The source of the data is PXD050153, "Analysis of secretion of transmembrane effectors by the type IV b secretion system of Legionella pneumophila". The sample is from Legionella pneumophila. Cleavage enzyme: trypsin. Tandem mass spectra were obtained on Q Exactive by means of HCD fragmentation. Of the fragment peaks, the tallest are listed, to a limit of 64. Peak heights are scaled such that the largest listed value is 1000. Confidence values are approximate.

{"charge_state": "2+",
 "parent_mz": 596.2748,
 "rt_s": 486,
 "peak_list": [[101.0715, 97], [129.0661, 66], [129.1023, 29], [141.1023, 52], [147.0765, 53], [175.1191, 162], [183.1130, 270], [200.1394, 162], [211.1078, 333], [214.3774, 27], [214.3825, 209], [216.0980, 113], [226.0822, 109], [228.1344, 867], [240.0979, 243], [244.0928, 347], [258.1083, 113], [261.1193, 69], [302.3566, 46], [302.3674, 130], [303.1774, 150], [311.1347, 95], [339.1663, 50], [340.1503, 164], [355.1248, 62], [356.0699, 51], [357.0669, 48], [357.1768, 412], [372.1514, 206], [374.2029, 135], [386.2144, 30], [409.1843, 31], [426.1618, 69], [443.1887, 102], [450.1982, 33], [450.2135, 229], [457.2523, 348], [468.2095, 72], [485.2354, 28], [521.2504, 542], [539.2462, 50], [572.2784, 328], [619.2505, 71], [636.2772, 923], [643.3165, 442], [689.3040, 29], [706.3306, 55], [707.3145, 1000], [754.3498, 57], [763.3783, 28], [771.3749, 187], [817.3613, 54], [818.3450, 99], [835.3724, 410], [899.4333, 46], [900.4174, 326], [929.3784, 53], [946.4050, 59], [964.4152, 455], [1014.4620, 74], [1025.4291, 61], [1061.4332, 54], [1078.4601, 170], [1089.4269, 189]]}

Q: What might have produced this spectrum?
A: INEQAN[Deamidated]AM[Oxidation]QR
Probability: 99%
Runners-up: none

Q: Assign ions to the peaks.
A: [(707.3145, "y6"), (636.2772, "y5"), (228.1344, "b2"), (521.2504, "y4"), (964.4152, "y8"), (643.3165, "y6-CH4SO"), (357.1768, "b3"), (835.3724, "y7"), (457.2523, "y4-CH4SO"), (244.0928, "internal NE"), (211.1078, "b2-NH3"), (572.2784, "y5-CH4SO"), (900.4174, "y8-CH4SO"), (240.0979, "internal EQ-H2O"), (450.2135, "y3"), (372.1514, "internal NEQ"), (771.3749, "y7-CH4SO"), (1078.4601, "y9"), (340.1503, "b3-NH3"), (175.1191, "y1"), (200.1394, "a2"), (303.1774, "y2"), (216.0980, "internal NE-CO"), (258.1083, "internal EQ"), (226.0822, "internal NE-H2O"), (443.1887, "internal NEQA"), (818.3450, "y7-NH3"), (101.0715, "imm. Q"), (1014.4620, "y9-CH4SO"), (468.2095, "b4-NH3"), (619.2505, "y5-NH3"), (946.4050, "y8-H2O"), (1061.4332, "y9-NH3"), (339.1663, "b3-H2O"), (539.2462, "b5-NH3"), (386.2144, "y3-CH4SO"), (485.2354, "b4")]

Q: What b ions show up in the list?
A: b2, b3 and b4.

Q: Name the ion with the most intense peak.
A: m/z 707.3145 corresponds to y6, i.e. the last 6 residues (ANAMQR), charge 1+.

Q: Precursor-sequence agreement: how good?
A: The theoretical value, m/z 596.2748, yields a relative error of +0.1 ppm.

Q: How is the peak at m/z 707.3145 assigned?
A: Peak at m/z 707.3145, assigned y6: the last 6 residues (ANAMQR), charge 1+.